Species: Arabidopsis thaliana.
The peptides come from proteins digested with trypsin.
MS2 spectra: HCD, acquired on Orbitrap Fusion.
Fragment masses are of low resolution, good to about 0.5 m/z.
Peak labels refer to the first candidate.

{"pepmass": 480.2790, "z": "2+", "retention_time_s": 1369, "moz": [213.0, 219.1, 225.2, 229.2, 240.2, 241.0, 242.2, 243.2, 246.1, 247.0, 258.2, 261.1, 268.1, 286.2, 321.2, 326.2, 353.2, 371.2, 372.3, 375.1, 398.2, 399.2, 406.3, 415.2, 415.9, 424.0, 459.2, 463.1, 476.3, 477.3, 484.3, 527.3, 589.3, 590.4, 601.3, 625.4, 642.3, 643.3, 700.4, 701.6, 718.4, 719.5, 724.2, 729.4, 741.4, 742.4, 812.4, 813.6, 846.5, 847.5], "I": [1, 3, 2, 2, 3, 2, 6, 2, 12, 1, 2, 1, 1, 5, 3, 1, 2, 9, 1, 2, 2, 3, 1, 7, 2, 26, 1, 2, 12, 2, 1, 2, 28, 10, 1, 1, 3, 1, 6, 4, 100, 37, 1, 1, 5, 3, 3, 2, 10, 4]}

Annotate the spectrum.
y2 +AR: 246.1
y3 +E: 375.1
y4 +T: 476.3
y5 +I: 589.3
y6 +E: 718.4
y7 +K: 846.5
y7++: 424.0
b2 +IK: 242.2
b3 +E: 371.2
y2-NH3: 229.2
y6-H2O: 700.4
b2-NH3: 225.2
b3 isotope: 372.3
y4 isotope: 477.3
y5 isotope: 590.4
y6 isotope: 719.5
y7 isotope: 847.5

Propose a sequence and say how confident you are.
IKEITEAR, 0.99

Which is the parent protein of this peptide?
Ribonuclease III domain-containing protein RNC1, chloroplastic (RNC1, Q9SZV0), residues 387 to 394; number of other genes with the same peptide: 1.

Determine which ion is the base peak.
m/z 718.4, ion y6, the last 6 residues (EITEAR), charge 1+.